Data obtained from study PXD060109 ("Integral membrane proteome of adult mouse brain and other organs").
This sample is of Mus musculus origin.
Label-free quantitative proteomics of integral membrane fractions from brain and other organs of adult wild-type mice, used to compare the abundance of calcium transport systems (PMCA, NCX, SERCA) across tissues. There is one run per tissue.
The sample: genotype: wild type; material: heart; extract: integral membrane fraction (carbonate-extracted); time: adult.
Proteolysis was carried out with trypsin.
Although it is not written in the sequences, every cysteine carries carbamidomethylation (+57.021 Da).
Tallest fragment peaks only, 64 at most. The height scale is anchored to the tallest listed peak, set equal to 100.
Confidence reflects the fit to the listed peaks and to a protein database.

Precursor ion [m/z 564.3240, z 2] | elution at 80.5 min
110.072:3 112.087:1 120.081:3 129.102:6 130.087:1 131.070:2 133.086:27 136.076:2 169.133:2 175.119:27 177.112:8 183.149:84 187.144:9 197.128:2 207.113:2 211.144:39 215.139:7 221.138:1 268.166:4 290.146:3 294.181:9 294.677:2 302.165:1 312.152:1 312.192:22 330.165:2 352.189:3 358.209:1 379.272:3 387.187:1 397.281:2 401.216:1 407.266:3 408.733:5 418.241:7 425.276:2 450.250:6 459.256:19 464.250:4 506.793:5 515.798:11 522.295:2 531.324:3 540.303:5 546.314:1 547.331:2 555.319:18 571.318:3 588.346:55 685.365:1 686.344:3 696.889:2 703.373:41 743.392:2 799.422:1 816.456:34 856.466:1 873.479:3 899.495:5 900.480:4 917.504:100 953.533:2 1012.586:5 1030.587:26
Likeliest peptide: PLTLDGIKDR - 0.99
Modifications: none
Chemical formula: C49H86N14O16
Precursor mass error: -1.0 ppm
Explained intensity: 87%
Cleavages seen: 9 of 9
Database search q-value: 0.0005
From protein: Acyl carrier protein, mitochondrial (Ndufab1, Q9CR21)
Neutral mass: 1126.633 Da
Specificity: one end was not made by the enzyme
Peak labels:
R-NH3 immonium 112.09
y1 175.12
a2 183.15
internal-LT-CO 187.14
internal-LT-H2O 197.13
b2 211.14
internal-LT 215.14
y2 290.15
b3-H2O 294.18
y5²⁺ 294.68
b3 312.19
internal-TLD 330.17
y6²⁺ 352.19
internal-TLDG 387.19
a4 397.28
y3-NH3 401.22
b4-H2O 407.27
y7²⁺ 408.73
y3 418.24
b4 425.28
y8-H2O²⁺ 450.25
y8²⁺ 459.26
y9-H2O²⁺ 506.79
y9²⁺ 515.80
b5-H2O 522.30
y4 531.32
b5 540.30
precursor-H2O²⁺ 555.32
y5-NH3 571.32
y5 588.35
y6-H2O 685.37
y6-NH3 686.34
y6 703.37
y7 816.46
y8-H2O 899.50
y8-NH3 900.48
y8 917.50
b9 953.53
y9-H2O 1012.59
y9 1030.59